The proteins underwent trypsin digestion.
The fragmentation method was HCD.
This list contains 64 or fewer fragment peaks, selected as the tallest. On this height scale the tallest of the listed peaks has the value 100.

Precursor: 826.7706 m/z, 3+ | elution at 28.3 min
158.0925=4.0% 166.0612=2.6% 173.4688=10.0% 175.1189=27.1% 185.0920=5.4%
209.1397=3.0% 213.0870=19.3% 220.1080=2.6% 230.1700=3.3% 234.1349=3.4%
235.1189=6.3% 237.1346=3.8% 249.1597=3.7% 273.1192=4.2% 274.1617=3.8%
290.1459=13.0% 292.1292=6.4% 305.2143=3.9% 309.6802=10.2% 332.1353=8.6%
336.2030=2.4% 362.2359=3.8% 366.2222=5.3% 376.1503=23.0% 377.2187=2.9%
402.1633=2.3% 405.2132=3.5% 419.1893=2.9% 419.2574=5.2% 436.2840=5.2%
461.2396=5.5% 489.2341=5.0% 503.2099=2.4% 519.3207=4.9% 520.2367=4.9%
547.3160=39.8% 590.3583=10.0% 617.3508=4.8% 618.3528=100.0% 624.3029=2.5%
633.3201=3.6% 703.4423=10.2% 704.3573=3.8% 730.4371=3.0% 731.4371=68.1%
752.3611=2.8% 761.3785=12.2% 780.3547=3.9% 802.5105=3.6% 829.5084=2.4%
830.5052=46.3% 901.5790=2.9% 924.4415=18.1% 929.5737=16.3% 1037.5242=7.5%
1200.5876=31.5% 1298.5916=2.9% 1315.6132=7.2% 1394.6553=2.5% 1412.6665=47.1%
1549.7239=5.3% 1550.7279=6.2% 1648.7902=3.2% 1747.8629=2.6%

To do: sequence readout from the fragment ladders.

With a charge of 3+, the precursor at m/z 826.7706 amounts to 2477.290 Da as a neutral molecule.

y series, read from the C-terminus, beginning at water plus a proton (19.018):
y1 175.1189: +156.1011 = R
y2 290.1459: +115.0270 = D
y3 419.1893: +129.0434 = E
y4 520.2367: +101.0474 = T
y5 633.3201: +113.0834 = L/I
y6 704.3573: +71.0372 = A
y7 761.3785: +57.0212 = G
y8 924.4415: +163.0630 = Y
y9 1037.5242: +113.0827 = L/I
y10 1200.5876: +163.0634 = Y
y11 1315.6132: +115.0256 = D
y12 1412.6665: +97.0533 = P
y13 1549.7239: +137.0574 = H
y14 1648.7902: +99.0663 = V
y15 1747.8629: +99.0727 = V
Delta (MH+ - last y): 730.43 = a gap of unknown composition

For the b series, read from the N-terminus and start from a proton (1.007):
b1 362.2359: +361.2286 = G with the terminal +304.21
b2 419.2574: +57.0215 = G
b3 547.3160: +128.0586 = Q
b4 618.3528: +71.0368 = A
b5 731.4371: +113.0843 = L/I
b6 830.5052: +99.0681 = V
b7 929.5737: +99.0685 = V

Answer: the peptide is [iTRAQ8plex]-GGQAIVVHPDYLYGAITEDR, with calculated mass 2477.286 Da. Caveat: nothing in these steps tells L from I.

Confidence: confident, 99%
Fragment assignments: y1-NH3 (158.0925), y1 (175.1189), internal PD-CO (185.0920), internal VH-CO (209.1397), internal PD (213.0870), internal HP (235.1189), internal VH (237.1346), y2-NH3 (273.1192), y2 (290.1459), internal YGA (292.1292), tag ion (305.2143), internal VVH (336.2030), b1 (362.2359), internal PDY (376.1503), y3-NH3 (402.1633), internal LYGA (405.2132), y3 (419.1893), b2 (419.2574), internal PDYL (489.2341), y4-NH3 (503.2099), a3 (519.3207), y4 (520.2367), b3 (547.3160), a4 (590.3583), b4 (618.3528), y5 (633.3201), a5 (703.4423), y6 (704.3573), b5 (731.4371), y7 (761.3785), a6 (802.5105), b6 (830.5052), a7 (901.5790), y8 (924.4415), b7 (929.5737), y9 (1037.5242), y10 (1200.5876), y11-NH3 (1298.5916), y11 (1315.6132), y12-H2O (1394.6553), y12 (1412.6665), y13 (1549.7239), y13 M+1 (1550.7279), y14 (1648.7902), y15 (1747.8629)